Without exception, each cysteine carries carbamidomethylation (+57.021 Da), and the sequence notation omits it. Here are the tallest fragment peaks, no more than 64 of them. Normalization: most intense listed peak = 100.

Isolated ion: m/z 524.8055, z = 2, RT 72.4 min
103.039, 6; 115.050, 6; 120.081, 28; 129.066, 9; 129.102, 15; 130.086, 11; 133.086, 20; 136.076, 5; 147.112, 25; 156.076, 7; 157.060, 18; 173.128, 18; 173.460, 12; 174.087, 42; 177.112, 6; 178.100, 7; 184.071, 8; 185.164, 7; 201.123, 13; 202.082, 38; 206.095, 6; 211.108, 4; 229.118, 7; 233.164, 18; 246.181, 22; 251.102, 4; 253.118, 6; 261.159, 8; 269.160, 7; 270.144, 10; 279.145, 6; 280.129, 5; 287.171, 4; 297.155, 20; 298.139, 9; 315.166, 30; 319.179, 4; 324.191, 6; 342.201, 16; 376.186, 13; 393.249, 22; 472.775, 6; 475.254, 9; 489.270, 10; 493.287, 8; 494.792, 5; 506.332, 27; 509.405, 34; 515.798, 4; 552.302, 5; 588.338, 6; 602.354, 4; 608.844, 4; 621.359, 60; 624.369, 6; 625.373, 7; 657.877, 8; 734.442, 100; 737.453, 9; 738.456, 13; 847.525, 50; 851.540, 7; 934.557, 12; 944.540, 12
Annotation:
y1	147.112
y2	246.181
y3	393.249
y4	506.332
y5	621.359
y6	734.442
y7	847.525
y8	934.557
b2	202.082
b3	315.166
y1-H2O	129.102
y1-NH3	130.086
b2-H2O	184.071
b3-H2O	297.155
b3-NH3	298.139
a2	174.087
a3	287.171
precursor-H2O 2+	515.798
int. SL-CO	173.128
int. SL	201.123
int. ID	229.118
int. LF-CO	233.164
int. LF	261.159
int. LID	342.201
int. DLF	376.186
int. DLFV	475.254
int. IDLF	489.270
imm. F	120.081
Peptide call: NSLIDLFVK, probability 99%
Modified residues: none
Molecular formula: C49H81N11O14
Calculated monoisotopic mass: 1047.5964 Da
Measured neutral mass: 1047.596 Da

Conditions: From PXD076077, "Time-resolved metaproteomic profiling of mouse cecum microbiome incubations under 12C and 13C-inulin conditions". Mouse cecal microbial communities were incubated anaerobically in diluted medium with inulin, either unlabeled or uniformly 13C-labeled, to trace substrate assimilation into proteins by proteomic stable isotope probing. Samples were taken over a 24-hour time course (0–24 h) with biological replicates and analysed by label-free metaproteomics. Protein digestion was performed with trypsin. Fragmentation: HCD; instrument: Orbitrap Fusion.